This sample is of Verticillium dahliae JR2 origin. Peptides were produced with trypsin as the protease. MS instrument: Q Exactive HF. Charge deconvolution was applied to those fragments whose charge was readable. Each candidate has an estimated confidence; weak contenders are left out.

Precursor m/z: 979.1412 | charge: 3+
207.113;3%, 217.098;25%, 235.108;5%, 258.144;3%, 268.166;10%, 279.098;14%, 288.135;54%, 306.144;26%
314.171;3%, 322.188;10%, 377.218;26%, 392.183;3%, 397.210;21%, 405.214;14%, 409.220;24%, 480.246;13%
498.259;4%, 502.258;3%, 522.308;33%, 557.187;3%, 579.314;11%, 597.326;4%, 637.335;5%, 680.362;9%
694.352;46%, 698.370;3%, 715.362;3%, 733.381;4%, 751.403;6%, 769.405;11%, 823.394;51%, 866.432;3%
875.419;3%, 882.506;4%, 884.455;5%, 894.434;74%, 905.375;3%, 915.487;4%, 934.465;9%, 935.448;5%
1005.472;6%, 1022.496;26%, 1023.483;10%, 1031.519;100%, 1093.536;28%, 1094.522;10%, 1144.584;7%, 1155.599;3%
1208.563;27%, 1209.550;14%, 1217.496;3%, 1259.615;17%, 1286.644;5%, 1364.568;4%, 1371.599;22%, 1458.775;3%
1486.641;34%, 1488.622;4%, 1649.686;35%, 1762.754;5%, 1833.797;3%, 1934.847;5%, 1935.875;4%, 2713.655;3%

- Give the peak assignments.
  322.188,y(2)
409.220,y(3)
522.308,y(4)
637.335,y(5)
694.352,y(6)
823.394,y(7)
894.434,y(8)
1022.496,y(9)
1093.536,y(10)
1208.563,y(11)
1371.599,y(12)
1486.641,y(13)
1649.686,y(14)
1833.797,y(16)
1934.847,y(17)
235.108,b(2)
306.144,b(3)
405.214,b(4)
502.258,b(5)
1005.472,y(9)-NH3
217.098,b(2)-H2O
288.135,b(3)-H2O
884.455,b(9)-H2O
1155.599,b(12)-H2O
207.113,a(2)
377.218,a(4)
258.144,internal SAV
268.166,internal AVP
279.098,internal YD
392.183,internal LYD
397.210,internal PVAE
498.259,internal PVAET
557.187,internal YDYD
597.326,internal PVAETV

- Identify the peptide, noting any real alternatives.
  FSAVPVAETVTALYDYDAQAEGDLSFR
Probability: 0.99

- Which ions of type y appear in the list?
  y2, y3, y4, y5, y6, y7, y8, y9, y10, y11, y12, y13, y14, y16 and y17.

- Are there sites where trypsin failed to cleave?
  None.